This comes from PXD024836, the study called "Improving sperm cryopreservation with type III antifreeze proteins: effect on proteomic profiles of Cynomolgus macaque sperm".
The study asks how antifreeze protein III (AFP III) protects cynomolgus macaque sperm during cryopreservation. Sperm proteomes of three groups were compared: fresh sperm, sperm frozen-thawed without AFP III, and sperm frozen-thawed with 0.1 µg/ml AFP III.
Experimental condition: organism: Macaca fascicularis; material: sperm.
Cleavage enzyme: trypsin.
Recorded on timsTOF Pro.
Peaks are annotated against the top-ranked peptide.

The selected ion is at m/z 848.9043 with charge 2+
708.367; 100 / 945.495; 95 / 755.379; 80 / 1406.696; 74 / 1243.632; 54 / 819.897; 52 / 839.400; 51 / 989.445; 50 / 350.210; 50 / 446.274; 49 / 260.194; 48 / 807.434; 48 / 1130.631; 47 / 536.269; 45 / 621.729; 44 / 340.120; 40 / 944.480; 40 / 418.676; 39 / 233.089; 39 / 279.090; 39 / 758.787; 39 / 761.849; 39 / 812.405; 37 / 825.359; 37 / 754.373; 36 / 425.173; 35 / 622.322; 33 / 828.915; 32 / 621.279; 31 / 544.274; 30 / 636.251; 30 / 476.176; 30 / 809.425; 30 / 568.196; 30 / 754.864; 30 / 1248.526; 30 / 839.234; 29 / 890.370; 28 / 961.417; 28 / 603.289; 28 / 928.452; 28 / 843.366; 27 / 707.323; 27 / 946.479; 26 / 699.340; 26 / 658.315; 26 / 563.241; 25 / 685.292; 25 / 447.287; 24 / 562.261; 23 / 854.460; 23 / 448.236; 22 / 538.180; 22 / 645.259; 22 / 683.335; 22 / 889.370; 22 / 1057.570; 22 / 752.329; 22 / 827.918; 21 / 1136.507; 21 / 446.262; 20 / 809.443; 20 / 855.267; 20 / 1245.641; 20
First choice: unassigned
Measured neutral mass: 1695.794 Da